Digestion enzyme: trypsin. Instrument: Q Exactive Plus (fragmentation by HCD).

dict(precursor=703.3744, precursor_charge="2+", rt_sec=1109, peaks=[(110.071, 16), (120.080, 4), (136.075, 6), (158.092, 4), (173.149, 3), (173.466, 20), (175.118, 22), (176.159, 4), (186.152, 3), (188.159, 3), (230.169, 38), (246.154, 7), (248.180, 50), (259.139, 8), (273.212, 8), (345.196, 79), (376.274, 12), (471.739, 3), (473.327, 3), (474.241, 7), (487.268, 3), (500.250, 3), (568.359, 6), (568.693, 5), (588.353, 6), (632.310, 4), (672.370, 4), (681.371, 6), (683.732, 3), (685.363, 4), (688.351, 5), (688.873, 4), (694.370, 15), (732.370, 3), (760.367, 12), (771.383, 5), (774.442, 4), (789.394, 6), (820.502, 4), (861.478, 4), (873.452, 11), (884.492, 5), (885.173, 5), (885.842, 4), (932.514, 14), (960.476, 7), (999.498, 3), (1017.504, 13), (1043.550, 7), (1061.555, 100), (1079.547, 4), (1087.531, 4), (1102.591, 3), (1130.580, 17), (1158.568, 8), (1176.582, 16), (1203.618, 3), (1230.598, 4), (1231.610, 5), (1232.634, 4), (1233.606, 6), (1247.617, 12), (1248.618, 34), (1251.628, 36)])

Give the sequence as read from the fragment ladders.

A neutral mass of 1404.734 Da follows from the precursor at m/z 703.3744 with charge 2+.

Stepping through the y ions from the C-terminus, beginning from water plus a proton (19.018):
y1 175.118: +156.100 = R
y ion 774.442: +599.324 = a gap that this step does not resolve
y ion 861.478: +87.036 = S
y ion 932.514: +71.036 = A
y ion 1061.555: +129.041 = E
Intact peptide (MH+) less the final y ion: 344.19 = maybe D, after taking off the terminal +229.16

b-ion ladder, read starting at the N-terminus, from a single proton (1.007):
b1 345.196: +344.189 = maybe D, after taking off the terminal +229.16
b2 474.241: +129.045 = E
b4 632.310: +158.069 = tentatively A + S, or G + T, order unknown
b ion 760.367: +128.057 = tentatively Q, or A + G, order unknown
b ion 873.452: +113.085 = L/I
b ion 960.476: +87.024 = S
b ion 1017.504: +57.028 = G
b ion 1130.580: +113.076 = L/I
Going from the last b ion to the whole peptide (MH+ minus water): 257.15 = tentatively R + T, order unknown

The complement of y 175.118 lies 101.05 from b 1130.580: T

Together the steps give [gap 344.189]EAS[gap 128.057]LSGLTR, with each open stretch written as its mass. Leu and Ile weigh the same, so both are written L.

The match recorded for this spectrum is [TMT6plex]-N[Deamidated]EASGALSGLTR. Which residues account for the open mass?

Gap 344.189 -> [TMT6plex]-N[Deamidated] (344.190)
Gap 128.057 -> GA (128.059)
The peptide's calculated mass is 1404.741 Da.

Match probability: 0.99
Peaks accounted for: 158.092 y1-NH3 | 175.118 y1 | 230.169 whole tag | 259.139 y2-NH3 | 345.196 b1 | 474.241 b2 | 632.310 b4 | 694.370 p-H2O²⁺ | 732.370 a6 | 760.367 b6 | 774.442 y8 | 861.478 y9 | 873.452 b7 | 932.514 y10 | 960.476 b8 | 999.498 b9-H2O | 1017.504 b9 | 1043.550 y11-H2O | 1061.555 y11 | 1102.591 a10 | 1130.580 b10